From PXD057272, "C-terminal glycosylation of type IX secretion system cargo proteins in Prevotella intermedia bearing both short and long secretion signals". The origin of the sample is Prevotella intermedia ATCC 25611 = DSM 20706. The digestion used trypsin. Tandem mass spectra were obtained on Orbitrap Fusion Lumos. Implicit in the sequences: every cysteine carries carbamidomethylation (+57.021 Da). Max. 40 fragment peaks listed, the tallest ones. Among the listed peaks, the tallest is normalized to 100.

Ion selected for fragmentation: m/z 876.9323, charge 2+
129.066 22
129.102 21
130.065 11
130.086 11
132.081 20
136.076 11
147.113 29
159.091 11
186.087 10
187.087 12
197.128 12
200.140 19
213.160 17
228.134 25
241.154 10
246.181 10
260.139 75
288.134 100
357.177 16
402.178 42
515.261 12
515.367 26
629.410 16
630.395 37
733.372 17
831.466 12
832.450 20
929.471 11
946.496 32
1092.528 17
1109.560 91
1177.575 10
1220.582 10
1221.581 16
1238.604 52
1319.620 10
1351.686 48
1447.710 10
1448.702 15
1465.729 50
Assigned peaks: {"y1": 147.113, "y2": 246.181, "y4": 515.367, "y5": 629.410, "y7": 831.466, "y8": 946.496, "y9": 1109.560, "y10": 1238.604, "y11": 1351.686, "y12": 1465.729, "y12++": 733.372, "b2": 288.134, "b3": 402.178, "b4": 515.261, "y1-H2O": 129.102, "y1-NH3": 130.086, "y8-NH3": 929.471, "y9-NH3": 1092.528, "y10-H2O": 1220.582, "y10-NH3": 1221.581, "y12-H2O": 1447.710, "y12-NH3": 1448.702, "a2": 260.139, "int NL-CO": 200.140, "int LV": 213.160, "int NL": 228.134, "int NLE": 357.177, "immonium Y": 136.076, "immonium W": 159.091}
Putative IDs:
* TWNLEYDSDNRLVK - 0.99
Modifications: none
Formula: C77H117N21O26
Calculated monoisotopic mass: 1751.8479 Da
Precursor error: +1.2 ppm
Matched intensity: 82%
Bond coverage: 10 of 13
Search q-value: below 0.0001
Precursor neutral mass: 1751.850 Da
Order not fixed by the main ion series: T1-W2, S8-D9, R11-L12